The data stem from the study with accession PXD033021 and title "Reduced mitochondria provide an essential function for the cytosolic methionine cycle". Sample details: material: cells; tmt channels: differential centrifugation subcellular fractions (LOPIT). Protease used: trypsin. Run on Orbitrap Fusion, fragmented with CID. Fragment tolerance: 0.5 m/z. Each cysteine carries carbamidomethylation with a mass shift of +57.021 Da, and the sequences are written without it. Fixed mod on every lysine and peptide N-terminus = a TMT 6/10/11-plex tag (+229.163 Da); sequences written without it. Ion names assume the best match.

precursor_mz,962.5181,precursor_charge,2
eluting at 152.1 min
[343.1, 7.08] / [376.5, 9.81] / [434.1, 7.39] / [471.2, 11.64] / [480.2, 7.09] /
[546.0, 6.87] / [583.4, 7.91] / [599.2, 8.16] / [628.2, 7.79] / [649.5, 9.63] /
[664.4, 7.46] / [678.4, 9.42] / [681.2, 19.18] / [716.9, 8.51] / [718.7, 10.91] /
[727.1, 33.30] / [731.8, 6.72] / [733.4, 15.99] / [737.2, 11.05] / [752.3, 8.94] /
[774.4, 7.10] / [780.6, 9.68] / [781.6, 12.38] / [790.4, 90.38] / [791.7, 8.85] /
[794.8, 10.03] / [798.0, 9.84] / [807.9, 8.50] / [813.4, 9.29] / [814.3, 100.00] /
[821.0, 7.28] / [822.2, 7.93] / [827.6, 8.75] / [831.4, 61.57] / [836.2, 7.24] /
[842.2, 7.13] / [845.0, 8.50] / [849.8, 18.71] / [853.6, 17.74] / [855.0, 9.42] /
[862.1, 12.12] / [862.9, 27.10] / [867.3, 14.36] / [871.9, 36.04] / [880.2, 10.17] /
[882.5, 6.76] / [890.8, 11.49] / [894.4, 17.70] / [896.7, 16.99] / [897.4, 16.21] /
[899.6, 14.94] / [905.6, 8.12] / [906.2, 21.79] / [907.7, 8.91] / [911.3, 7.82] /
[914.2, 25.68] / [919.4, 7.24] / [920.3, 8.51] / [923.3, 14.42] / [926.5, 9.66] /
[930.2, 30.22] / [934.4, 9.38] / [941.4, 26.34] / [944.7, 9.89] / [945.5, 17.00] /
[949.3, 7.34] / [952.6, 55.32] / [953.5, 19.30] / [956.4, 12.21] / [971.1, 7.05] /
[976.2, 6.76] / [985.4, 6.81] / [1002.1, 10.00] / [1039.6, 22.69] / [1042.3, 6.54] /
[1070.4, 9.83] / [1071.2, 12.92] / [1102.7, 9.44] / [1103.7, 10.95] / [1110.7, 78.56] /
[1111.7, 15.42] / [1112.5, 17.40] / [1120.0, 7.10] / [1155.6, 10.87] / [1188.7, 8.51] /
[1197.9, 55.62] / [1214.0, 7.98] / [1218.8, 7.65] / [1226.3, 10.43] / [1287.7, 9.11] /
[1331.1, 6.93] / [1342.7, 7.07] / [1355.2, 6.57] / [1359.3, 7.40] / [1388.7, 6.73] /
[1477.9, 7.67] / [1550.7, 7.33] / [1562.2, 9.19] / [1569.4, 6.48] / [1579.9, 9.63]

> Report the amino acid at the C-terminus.
Tyrosine, written Y.

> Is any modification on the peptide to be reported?
No, nothing to report.

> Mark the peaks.
mz,ion
727.1,y6
814.3,y7
343.1,b1
471.2,b3
752.3,b6
853.6,b7
952.6,b8
1039.6,b9
1110.7,b10
1197.9,b11
1579.9,b15
664.4,b5-NH3
934.4,b8-H2O
1111.7,b10 iso1

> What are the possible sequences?
LGAPLATVSASPDGIYY, 99%

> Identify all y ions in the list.
y6 and y7.

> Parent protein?
WD40 repeat protein (PAPYR_3362, A0ABQ8UMF2), residues 313 to 329.

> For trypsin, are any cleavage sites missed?
There are none.

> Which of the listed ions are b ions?
b1, b3, b6, b7, b8, b9, b10, b11 and b15.